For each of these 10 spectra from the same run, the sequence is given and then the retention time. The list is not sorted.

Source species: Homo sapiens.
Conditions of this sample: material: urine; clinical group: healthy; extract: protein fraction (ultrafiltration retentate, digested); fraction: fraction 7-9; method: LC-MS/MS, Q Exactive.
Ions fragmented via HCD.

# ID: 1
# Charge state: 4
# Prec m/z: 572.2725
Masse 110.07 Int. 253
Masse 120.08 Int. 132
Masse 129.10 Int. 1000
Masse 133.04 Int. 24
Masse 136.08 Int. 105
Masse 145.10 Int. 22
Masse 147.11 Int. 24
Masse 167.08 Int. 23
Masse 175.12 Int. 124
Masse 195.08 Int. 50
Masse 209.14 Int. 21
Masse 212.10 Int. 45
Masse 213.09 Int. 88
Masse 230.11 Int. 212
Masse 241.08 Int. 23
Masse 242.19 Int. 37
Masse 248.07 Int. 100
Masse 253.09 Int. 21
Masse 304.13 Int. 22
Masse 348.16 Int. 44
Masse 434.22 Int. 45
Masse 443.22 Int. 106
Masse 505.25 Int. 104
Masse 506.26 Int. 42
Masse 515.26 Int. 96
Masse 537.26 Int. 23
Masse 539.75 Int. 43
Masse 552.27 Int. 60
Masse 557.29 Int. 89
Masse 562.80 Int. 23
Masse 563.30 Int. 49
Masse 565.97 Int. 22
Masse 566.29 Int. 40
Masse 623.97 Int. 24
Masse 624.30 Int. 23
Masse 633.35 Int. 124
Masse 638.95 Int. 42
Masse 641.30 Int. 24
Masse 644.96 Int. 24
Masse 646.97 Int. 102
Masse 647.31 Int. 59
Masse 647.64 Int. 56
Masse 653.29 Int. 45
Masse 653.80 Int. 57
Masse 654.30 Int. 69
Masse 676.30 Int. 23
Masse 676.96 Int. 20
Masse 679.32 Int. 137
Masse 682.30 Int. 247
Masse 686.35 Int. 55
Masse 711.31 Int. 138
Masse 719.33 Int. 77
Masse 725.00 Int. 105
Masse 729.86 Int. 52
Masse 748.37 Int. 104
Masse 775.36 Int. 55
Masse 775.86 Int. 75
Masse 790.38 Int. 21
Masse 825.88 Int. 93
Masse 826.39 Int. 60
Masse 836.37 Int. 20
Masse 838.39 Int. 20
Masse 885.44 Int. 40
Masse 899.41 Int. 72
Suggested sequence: LKSC(+57.02)FTKDYEEHDKAC(+57.02)VR 99%
Fragment assignments: 110.07 -> H immonium, 120.08 -> F immonium, 133.04 -> C(cam) immonium, 136.08 -> Y immonium, 175.12 -> y1, 242.19 -> b2, 434.22 -> y3, 443.22 -> y7^2, 505.25 -> y4, 633.35 -> y5, 653.29 -> y15^3, 653.80 -> y10^2, 654.30 -> y10^2 M+1, 682.30 -> y16^3, 711.31 -> y11^2, 725.00 -> y17^3, 748.37 -> y6, 775.36 -> y12^2, 825.88 -> y13^2, 885.44 -> y7, 899.41 -> y14^2
Elution time: 17.8 minutes

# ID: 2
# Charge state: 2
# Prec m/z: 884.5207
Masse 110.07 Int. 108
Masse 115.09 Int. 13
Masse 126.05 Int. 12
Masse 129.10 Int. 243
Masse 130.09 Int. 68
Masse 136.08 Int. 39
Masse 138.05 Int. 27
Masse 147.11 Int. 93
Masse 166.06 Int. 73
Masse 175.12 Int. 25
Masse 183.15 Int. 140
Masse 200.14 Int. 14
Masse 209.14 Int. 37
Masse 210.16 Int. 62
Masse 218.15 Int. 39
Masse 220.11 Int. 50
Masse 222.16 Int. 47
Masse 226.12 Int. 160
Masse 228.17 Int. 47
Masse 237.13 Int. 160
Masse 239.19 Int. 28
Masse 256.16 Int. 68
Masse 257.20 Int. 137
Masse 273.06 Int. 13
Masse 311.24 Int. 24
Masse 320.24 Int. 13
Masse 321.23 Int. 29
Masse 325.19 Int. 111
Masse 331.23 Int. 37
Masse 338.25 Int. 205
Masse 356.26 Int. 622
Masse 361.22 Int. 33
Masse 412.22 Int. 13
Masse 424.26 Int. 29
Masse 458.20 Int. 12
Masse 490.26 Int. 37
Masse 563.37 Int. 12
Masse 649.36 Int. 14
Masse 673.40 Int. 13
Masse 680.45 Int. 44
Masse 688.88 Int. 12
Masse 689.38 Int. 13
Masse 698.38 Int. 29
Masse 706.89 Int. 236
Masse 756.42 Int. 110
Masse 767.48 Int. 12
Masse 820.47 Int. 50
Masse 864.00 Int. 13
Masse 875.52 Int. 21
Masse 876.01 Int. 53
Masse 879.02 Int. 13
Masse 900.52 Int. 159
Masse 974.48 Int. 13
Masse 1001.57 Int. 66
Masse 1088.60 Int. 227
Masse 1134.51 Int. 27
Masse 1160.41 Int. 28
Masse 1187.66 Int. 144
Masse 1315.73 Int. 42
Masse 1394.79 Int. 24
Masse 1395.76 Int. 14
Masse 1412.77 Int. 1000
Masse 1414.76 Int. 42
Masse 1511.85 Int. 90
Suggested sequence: KKVPQVSTPTLVEVSR 99%
Fragment assignments: 175.12 -> y1, 226.12 -> internal PQ, 228.17 -> internal KV, 239.19 -> b2-H2O, 257.20 -> b2, 325.19 -> internal VPQ, 338.25 -> b3-H2O, 356.26 -> b3, 361.22 -> y3, 412.22 -> internal PQVS, 424.26 -> internal VPQV, 490.26 -> y4, 563.37 -> b5-H2O, 649.36 -> y12-H2O^2, 680.45 -> b6, 698.38 -> y13-NH3^2, 706.89 -> y13^2, 756.42 -> y14^2, 767.48 -> b7, 820.47 -> y15^2, 875.52 -> precursor-H2O^2, 876.01 -> precursor-NH3^2, 900.52 -> y8, 1001.57 -> y9, 1088.60 -> y10, 1187.66 -> y11, 1315.73 -> y12, 1412.77 -> y13, 1511.85 -> y14
Elution time: 24.7 minutes

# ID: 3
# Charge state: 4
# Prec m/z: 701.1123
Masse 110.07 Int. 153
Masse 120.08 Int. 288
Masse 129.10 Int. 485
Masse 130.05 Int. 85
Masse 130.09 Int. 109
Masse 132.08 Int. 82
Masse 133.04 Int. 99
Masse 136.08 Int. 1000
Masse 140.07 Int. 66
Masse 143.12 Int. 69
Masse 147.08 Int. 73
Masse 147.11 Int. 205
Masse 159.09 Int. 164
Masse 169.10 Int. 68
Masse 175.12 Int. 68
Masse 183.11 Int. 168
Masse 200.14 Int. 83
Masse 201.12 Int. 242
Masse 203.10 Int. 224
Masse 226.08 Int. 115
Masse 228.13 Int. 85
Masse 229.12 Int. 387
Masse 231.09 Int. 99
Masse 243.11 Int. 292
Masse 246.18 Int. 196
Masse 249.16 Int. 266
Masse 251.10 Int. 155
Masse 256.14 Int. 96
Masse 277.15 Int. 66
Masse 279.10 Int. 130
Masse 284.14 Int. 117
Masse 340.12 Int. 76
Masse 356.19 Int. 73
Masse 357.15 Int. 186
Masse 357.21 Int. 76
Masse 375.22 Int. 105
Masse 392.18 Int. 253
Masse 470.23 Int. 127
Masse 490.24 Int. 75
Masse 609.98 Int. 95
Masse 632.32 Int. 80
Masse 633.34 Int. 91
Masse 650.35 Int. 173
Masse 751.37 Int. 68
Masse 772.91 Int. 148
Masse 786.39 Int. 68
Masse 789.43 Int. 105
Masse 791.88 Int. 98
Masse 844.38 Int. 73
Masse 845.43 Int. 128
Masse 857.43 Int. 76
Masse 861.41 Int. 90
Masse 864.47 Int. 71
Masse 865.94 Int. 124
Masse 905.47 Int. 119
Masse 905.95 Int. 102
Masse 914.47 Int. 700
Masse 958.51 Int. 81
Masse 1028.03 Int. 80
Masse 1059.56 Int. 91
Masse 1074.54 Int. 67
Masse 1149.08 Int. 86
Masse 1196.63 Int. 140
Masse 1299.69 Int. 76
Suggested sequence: IDYINQNLPWGYKHTLNQIDEVK 99%
Fragment assignments: 110.07 -> H immonium, 129.10 -> y1-H2O, 130.09 -> y1-NH3, 136.08 -> Y immonium, 147.11 -> y1, 159.09 -> W immonium, 200.14 -> internal IN-CO, 201.12 -> a2, 228.13 -> internal IN, 229.12 -> b2, 243.11 -> internal NQ, 246.18 -> y2, 249.16 -> internal YI-CO, 251.10 -> internal DY-CO, 256.14 -> internal PW-CO, 277.15 -> internal YI, 279.10 -> internal DY, 284.14 -> internal PW, 356.19 -> internal INQ, 357.15 -> internal NQN, 357.21 -> y3-H2O, 375.22 -> y3, 392.18 -> b3, 470.23 -> internal INQN, 490.24 -> y4, 609.98 -> y15^3, 632.32 -> internal PWGYK, 772.91 -> y13^2, 844.38 -> b7-NH3, 845.43 -> y7, 857.43 -> y14-NH3^2, 861.41 -> b7, 865.94 -> y14^2, 905.47 -> y15-H2O^2, 905.95 -> y15-NH3^2, 914.47 -> y15^2, 958.51 -> y8, 1028.03 -> y17^2, 1059.56 -> y9, 1149.08 -> y19^2, 1196.63 -> y10
Elution time: 36.9 minutes

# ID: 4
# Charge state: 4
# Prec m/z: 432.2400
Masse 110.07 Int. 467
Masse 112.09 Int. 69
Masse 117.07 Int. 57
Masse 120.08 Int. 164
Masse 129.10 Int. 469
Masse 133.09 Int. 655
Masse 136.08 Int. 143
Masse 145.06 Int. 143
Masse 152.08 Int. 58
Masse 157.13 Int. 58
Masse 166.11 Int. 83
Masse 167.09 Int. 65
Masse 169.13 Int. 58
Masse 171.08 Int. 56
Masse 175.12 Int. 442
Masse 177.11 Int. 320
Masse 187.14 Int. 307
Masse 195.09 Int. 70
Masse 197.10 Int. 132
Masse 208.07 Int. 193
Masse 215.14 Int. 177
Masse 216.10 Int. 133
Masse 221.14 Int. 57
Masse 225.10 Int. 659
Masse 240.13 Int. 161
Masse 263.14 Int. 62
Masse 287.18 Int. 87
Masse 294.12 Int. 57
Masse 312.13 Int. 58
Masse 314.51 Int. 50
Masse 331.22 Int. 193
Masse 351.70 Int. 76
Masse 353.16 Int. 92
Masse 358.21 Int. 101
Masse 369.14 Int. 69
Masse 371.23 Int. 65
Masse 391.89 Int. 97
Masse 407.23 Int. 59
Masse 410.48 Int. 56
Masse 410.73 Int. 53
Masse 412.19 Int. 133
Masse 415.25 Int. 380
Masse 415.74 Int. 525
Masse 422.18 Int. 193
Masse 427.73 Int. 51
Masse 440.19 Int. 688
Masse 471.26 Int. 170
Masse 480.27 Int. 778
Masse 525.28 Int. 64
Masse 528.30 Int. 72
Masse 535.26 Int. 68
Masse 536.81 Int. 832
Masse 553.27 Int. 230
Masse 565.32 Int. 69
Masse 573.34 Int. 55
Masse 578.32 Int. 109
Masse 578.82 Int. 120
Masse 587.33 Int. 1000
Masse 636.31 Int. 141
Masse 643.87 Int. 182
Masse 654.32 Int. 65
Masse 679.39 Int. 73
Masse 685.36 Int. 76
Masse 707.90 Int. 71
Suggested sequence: SHSGAITLEKEIERR 90%
Fragment assignments: 110.07 -> H immonium, 112.09 -> R-NH3 immonium, 117.07 -> internal SG-CO, 145.06 -> internal SG, 166.11 -> y2^2, 175.12 -> y1, 187.14 -> internal IT-CO, 197.10 -> a2, 215.14 -> internal IT, 216.10 -> internal SGA, 225.10 -> b2, 287.18 -> y4^2, 294.12 -> b3-H2O, 312.13 -> b3, 331.22 -> y2, 351.70 -> y5^2, 353.16 -> internal HSGA, 358.21 -> y8^3, 371.23 -> internal LEK, 391.89 -> y9^3, 407.23 -> y6-NH3^2, 410.48 -> y14^4, 410.73 -> y14^4 M+1, 412.19 -> a5, 415.74 -> y6^2, 422.18 -> b5-H2O, 427.73 -> precursor-H2O^4, 440.19 -> b5, 471.26 -> y7-H2O^2, 480.27 -> y7^2, 525.28 -> a6, 528.30 -> y8-NH3^2, 535.26 -> b6-H2O, 536.81 -> y8^2, 553.27 -> b6, 573.34 -> y4, 578.32 -> y9-H2O^2, 578.82 -> y9-NH3^2, 587.33 -> y9^2, 636.31 -> b7-H2O, 643.87 -> y10^2, 654.32 -> b7, 679.39 -> y11^2, 685.36 -> y5-NH3, 707.90 -> y12^2
Elution time: 22.7 minutes

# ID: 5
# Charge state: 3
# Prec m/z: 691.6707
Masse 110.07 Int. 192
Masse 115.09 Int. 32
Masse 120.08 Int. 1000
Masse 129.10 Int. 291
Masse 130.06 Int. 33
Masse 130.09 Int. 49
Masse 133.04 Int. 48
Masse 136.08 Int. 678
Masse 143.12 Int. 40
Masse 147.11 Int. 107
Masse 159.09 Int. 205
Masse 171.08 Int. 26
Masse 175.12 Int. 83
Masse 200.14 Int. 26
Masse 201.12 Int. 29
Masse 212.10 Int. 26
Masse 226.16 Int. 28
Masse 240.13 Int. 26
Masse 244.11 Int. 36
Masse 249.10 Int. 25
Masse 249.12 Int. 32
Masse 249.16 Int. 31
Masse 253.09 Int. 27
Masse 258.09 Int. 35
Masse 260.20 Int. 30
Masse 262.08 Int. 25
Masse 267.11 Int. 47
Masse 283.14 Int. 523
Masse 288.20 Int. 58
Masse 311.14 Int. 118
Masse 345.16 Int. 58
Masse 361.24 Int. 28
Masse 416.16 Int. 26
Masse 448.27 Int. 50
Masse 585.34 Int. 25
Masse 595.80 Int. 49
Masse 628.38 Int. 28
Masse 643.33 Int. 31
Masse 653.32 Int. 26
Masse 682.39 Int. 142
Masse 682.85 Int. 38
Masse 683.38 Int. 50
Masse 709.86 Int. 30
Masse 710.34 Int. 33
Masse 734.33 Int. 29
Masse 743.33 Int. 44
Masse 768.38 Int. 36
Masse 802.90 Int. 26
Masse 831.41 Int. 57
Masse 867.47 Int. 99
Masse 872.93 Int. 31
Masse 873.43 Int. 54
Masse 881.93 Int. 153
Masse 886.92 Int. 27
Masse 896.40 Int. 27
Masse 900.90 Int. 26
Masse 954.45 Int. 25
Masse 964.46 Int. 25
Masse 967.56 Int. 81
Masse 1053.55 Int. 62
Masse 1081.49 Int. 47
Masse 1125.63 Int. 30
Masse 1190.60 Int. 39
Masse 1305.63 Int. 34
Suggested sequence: FYTGWLDHWGQPHSTIK 99%
Fragment assignments: 110.07 -> H immonium, 120.08 -> F immonium, 129.10 -> y1-H2O, 130.09 -> y1-NH3, 136.08 -> Y immonium, 147.11 -> y1, 159.09 -> W immonium, 244.11 -> internal GW, 253.09 -> internal DH, 260.20 -> y2, 283.14 -> a2, 311.14 -> b2, 345.16 -> internal TGW, 361.24 -> y3, 448.27 -> y4, 585.34 -> y5, 595.80 -> y10^2, 653.32 -> y11^2, 682.39 -> y6, 709.86 -> y12^2, 802.90 -> y13^2, 831.41 -> y14^2, 867.47 -> y8, 872.93 -> y15-H2O^2, 873.43 -> y15-NH3^2, 881.93 -> y15^2, 1053.55 -> y9, 1190.60 -> y10, 1305.63 -> y11
Elution time: 37.7 minutes

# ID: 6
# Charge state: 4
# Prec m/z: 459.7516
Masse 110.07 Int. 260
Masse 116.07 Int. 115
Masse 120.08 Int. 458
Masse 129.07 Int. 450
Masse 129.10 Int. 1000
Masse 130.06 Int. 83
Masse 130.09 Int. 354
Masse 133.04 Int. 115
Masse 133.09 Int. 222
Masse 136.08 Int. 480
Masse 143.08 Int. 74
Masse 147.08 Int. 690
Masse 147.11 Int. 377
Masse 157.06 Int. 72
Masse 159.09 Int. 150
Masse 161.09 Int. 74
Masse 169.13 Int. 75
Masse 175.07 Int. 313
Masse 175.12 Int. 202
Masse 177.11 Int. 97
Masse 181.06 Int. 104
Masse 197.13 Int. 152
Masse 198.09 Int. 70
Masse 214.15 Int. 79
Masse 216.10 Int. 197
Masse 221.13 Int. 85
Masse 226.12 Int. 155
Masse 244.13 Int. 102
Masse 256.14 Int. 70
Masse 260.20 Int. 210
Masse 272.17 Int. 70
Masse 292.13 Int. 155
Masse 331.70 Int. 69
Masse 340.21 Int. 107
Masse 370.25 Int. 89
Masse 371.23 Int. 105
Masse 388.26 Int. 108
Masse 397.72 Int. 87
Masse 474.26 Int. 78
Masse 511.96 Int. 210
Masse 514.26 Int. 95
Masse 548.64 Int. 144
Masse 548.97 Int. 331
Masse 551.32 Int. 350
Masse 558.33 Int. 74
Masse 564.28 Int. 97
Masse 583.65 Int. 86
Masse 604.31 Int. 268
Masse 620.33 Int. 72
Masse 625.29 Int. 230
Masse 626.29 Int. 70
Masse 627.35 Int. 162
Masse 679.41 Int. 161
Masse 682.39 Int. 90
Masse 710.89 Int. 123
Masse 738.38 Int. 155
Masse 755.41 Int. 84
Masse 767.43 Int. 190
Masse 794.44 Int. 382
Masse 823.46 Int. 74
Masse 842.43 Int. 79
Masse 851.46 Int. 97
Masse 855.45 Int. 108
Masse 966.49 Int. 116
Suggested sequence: SSQLDRELIDKYQLK 99%
Fragment assignments: 129.10 -> y1-H2O, 130.09 -> y1-NH3, 136.08 -> Y immonium, 147.08 -> a2, 147.11 -> y1, 157.06 -> b2-H2O, 175.07 -> b2, 260.20 -> y2, 331.70 -> y5-NH3^2, 340.21 -> y5^2, 370.25 -> y3-H2O, 371.23 -> y3-NH3, 388.26 -> y3, 397.72 -> y6^2, 474.26 -> y11^3, 511.96 -> y12^3, 514.26 -> internal LDRE, 551.32 -> y4, 583.65 -> y14^3, 679.41 -> y5, 710.89 -> y11^2, 767.43 -> y12^2, 794.44 -> y6
Elution time: 29.2 minutes

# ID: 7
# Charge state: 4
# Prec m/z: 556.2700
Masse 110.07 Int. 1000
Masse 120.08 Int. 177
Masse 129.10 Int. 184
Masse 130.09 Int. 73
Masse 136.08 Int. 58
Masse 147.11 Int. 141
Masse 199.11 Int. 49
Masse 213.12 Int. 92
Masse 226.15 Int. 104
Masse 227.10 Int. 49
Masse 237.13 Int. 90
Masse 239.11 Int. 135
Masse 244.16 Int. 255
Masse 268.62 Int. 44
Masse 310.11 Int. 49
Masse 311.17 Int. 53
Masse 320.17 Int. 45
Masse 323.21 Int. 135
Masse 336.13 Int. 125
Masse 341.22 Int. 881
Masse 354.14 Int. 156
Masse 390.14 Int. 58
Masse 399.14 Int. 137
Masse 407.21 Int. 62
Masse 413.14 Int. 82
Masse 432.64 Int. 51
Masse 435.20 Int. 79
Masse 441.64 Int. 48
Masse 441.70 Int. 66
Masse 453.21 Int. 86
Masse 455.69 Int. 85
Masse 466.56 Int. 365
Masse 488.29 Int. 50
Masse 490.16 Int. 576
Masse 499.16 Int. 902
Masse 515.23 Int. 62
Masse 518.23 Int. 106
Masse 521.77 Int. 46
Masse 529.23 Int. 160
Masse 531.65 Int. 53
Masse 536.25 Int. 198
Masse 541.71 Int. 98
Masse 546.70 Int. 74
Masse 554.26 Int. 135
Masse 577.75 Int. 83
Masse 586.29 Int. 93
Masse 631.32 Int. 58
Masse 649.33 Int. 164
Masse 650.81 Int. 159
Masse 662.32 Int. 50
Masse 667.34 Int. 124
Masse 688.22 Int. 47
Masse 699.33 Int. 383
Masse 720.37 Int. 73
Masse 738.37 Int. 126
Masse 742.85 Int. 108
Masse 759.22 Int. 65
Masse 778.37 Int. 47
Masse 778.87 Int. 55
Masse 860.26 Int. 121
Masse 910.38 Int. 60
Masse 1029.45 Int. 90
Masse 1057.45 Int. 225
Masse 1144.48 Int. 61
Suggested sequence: ESHVTLASPEETRC(+57.02)HFPPK 99%
Fragment assignments: 110.07 -> H immonium, 120.08 -> F immonium, 129.10 -> y1-H2O, 130.09 -> y1-NH3, 147.11 -> y1, 199.11 -> internal PE-CO, 226.15 -> y2-H2O, 227.10 -> internal PE, 237.13 -> internal HV, 244.16 -> y2, 268.62 -> b5-H2O^2, 323.21 -> y3-H2O, 336.13 -> b3-H2O, 341.22 -> y3, 354.14 -> b3, 435.20 -> b4-H2O, 453.21 -> b4, 466.56 -> y11^3, 488.29 -> y4, 521.77 -> y8^2, 536.25 -> b5-H2O, 554.26 -> b5, 586.29 -> y9^2, 649.33 -> b6-H2O, 650.81 -> y10^2, 667.34 -> b6, 699.33 -> y11^2, 720.37 -> b7-H2O, 738.37 -> b7, 742.85 -> y12^2, 778.37 -> y13^2, 778.87 -> y13^2 M+1
Elution time: 24.7 minutes

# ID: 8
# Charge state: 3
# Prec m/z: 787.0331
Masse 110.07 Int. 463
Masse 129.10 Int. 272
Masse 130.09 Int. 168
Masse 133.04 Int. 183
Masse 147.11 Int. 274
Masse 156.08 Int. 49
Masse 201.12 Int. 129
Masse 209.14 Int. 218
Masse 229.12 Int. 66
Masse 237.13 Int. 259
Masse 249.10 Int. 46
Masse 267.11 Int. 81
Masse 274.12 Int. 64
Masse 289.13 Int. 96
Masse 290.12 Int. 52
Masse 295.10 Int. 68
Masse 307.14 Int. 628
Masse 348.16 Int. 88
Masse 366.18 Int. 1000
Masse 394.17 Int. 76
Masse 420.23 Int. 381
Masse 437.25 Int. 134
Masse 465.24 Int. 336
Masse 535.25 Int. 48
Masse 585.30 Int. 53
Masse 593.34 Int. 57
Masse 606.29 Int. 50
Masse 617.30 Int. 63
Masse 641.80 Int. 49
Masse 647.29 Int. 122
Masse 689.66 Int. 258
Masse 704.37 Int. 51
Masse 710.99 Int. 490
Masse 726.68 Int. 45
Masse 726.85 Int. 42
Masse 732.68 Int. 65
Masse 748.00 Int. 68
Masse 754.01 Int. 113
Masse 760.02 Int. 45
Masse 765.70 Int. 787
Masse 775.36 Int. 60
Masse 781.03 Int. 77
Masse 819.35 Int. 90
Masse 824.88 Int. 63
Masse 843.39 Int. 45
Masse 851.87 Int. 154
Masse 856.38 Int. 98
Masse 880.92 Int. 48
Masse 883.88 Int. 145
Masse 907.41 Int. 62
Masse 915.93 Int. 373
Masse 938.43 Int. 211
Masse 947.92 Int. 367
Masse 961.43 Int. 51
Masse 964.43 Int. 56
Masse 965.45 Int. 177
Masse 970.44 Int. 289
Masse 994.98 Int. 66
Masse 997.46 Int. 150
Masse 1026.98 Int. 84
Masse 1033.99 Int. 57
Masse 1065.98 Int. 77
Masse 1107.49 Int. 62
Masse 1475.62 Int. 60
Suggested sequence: VEHVKEEC(+57.02)DRLGPGM(+15.99)ADIC(+57.02)K 99%
Fragment assignments: 110.07 -> H immonium, 129.10 -> y1-H2O, 130.09 -> y1-NH3, 133.04 -> C(cam) immonium, 147.11 -> y1, 201.12 -> a2, 209.14 -> internal HV-CO, 229.12 -> b2, 237.13 -> internal HV, 249.10 -> internal EH-H2O, 267.11 -> internal EH, 274.12 -> internal IC(+57.02), 289.13 -> y2-H2O, 290.12 -> y2-NH3, 307.14 -> y2, 348.16 -> b3-H2O, 366.18 -> b3, 420.23 -> y3, 437.25 -> a4, 465.24 -> b4, 535.25 -> y4, 593.34 -> b5, 606.29 -> y5, 617.30 -> y11^2, 641.80 -> b10^2, 704.37 -> b6-H2O, 710.99 -> y18^3, 726.85 -> b12^2, 754.01 -> y19^3, 765.70 -> precursor-CH4SO^3, 781.03 -> precursor-H2O^3, 819.35 -> y14^2, 851.87 -> y15-CH4SO^2, 883.88 -> y15^2, 907.41 -> y8, 915.93 -> y16-CH4SO^2, 947.92 -> y16^2, 961.43 -> b17-H2O^2, 964.43 -> y9, 965.45 -> y17-CH4SO^2, 970.44 -> b17^2, 997.46 -> y17^2, 1026.98 -> b18^2, 1033.99 -> y18-CH4SO^2, 1065.98 -> y18^2
Elution time: 19.1 minutes

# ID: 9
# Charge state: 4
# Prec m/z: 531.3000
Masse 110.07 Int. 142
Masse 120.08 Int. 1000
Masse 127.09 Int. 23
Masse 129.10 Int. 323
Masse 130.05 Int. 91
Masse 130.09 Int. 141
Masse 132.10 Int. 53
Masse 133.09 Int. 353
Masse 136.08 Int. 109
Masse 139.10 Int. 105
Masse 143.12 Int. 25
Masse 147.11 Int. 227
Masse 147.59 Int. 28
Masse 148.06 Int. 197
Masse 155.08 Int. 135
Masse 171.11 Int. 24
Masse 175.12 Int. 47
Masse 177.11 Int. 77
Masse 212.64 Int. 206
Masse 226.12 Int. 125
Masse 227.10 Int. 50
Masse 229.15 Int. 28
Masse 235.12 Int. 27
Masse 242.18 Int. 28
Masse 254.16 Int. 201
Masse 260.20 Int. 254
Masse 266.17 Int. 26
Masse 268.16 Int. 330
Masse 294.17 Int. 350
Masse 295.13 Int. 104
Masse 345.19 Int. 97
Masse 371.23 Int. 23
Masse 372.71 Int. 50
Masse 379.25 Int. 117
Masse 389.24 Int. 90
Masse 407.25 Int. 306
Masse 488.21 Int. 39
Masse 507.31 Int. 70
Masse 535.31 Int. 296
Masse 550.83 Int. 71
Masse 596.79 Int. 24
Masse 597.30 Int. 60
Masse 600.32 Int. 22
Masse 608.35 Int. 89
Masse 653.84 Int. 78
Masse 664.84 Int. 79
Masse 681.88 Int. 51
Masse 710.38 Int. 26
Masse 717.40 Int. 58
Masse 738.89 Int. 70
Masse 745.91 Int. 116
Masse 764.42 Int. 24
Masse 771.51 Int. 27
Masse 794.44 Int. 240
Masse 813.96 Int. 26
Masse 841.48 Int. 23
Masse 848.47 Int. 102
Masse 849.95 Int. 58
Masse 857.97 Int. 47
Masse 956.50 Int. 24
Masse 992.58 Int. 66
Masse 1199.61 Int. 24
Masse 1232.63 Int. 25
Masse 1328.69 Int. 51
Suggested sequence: RHIQPGAFDTLDRLLELK 99%
Fragment assignments: 110.07 -> H immonium, 120.08 -> F immonium, 127.09 -> internal PG-CO, 129.10 -> y1-H2O, 130.09 -> y1-NH3, 147.11 -> y1, 147.59 -> b2^2, 155.08 -> internal PG, 226.12 -> internal QP, 242.18 -> y2-H2O, 260.20 -> y2, 266.17 -> a2, 268.16 -> b4^2, 294.17 -> b2, 345.19 -> b6^2, 371.23 -> y3-H2O, 379.25 -> a3, 389.24 -> y3, 407.25 -> b3, 488.21 -> internal PGAFD, 507.31 -> a4, 535.31 -> b4, 550.83 -> y9^2, 608.35 -> y10^2, 681.88 -> y11^2, 717.40 -> y12^2, 745.91 -> y13^2, 771.51 -> y6, 794.44 -> y14^2, 849.95 -> y15-NH3^2
Elution time: 42.9 minutes

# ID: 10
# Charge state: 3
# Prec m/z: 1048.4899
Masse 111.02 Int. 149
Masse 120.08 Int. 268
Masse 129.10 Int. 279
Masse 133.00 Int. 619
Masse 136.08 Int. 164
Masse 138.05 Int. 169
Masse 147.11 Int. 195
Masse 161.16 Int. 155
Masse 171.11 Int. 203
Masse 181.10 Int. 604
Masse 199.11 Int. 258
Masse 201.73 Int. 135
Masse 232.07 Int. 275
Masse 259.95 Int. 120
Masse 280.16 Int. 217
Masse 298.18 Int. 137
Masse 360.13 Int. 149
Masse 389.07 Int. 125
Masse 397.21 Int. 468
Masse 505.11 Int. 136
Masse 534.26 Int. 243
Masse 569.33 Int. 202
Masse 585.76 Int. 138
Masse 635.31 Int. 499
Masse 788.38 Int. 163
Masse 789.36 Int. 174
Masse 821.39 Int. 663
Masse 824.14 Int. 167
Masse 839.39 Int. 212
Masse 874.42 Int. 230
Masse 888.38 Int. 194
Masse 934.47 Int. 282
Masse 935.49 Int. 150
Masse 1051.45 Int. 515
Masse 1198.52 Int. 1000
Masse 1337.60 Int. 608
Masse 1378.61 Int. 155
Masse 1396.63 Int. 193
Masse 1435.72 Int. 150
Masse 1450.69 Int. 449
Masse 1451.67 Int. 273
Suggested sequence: AC(+57.02)QPFHFYFPTPTVLC(+57.02)NEIWTHSYK 99%
Fragment assignments: 120.08 -> F immonium, 129.10 -> y1-H2O, 136.08 -> Y immonium, 147.11 -> y1, 199.11 -> y3^2, 232.07 -> b2, 360.13 -> b3, 397.21 -> y3, 534.26 -> y4, 635.31 -> y5, 789.36 -> b13-NH3^2, 821.39 -> y6, 839.39 -> internal PFHFYF, 874.42 -> y14^2, 888.38 -> b7, 934.47 -> y7, 1051.45 -> b8, 1198.52 -> b9, 1337.60 -> y10, 1378.61 -> b11-H2O, 1396.63 -> b11, 1450.69 -> y11
Elution time: 48.4 minutes